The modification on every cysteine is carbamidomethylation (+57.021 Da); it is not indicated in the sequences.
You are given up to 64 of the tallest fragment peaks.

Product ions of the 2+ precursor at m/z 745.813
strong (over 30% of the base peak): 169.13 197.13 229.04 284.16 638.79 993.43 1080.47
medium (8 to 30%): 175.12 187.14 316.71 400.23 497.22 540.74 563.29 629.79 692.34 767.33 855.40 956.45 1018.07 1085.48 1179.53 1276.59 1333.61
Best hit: ASSCETYEYPQR [very high]
PTMs: only the fixed ones
Chemical formula: C62H91N17O24S
Theoretical neutral mass: 1489.6144 Da
Matched intensity: 19%
Cleavages seen: 7 of 11
Protein match: GRB2-associated-binding protein 2 (GAB2, Q9UQC2)
Protein positions: 403-414
Species: Homo sapiens
Measured neutral mass: 1489.611 Da
Order taken from the database: A1-C4, P10-Q11
Ion assignments: 175.12 -> y1+ | 400.23 -> y3+ | 563.29 -> y4+ | 692.34 -> y5+ | 855.40 -> y6+ | 956.45 -> y7+ | 1085.48 -> y8+
Probably co-isolated: LTPVSPESSSTEEK/2 at m/z 745.86, with 993.43 -> y9+ | 1080.47 -> y10+ | 1179.53 -> y11+ | 1276.59 -> y12+

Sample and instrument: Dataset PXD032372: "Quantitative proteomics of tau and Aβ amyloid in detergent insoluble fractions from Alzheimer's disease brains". The biological material was derived from Homo sapiens. Recorded for this sample: material: frontal cortex; clinical group: Alzheimer's disease. Digestion of the proteins employed trypsin. The measurements used Orbitrap Eclipse as the mass spectrometer and HCD for fragmentation.